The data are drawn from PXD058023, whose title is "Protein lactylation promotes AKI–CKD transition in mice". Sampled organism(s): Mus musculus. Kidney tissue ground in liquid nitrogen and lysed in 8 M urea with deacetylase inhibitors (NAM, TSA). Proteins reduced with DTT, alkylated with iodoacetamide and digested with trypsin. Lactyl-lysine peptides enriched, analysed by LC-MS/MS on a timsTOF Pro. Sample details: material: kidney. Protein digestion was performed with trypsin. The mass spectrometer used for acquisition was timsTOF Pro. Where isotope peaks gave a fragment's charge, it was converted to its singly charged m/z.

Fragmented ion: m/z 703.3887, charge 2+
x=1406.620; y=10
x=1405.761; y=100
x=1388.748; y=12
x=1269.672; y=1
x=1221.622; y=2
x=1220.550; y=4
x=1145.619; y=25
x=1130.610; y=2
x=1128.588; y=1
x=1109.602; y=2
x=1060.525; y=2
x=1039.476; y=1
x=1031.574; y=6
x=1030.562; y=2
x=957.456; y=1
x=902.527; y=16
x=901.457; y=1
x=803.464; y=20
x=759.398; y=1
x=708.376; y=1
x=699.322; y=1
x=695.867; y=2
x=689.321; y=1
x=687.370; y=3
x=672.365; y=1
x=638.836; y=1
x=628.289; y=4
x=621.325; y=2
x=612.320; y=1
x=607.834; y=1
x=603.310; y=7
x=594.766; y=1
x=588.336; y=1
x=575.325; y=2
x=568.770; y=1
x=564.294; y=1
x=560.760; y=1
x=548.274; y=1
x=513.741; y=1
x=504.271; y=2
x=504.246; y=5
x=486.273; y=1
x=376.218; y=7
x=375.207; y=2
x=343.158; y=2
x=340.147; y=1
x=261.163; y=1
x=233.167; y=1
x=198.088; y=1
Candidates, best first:
  FINEVVK(+72.02)QTQK [fairly confident, 90%]
Mods: lactylation on K7
Share of listed intensity explained: 38%
Bonds covered: 6 of 10
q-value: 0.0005
Source protein: 4-trimethylaminobutyraldehyde dehydrogenase (Aldh9a1, Q9JLJ2)
Taxon: Mus musculus
Order not shown by the fragments: F1-I2, V6-K7, T9-K11
Peak assignments:
  233.167 a2
  261.163 b2
  375.207 b3
  376.218 y3
  486.273 y4-H2O
  504.246 b4
  504.271 y4
  603.310 b5
  621.325 b10-H2O++
  687.370 y5-NH3
  803.464 y6
  902.527 y7
  1030.562 b8
  1031.574 y8
  1128.588 y9-NH3
  1145.619 y9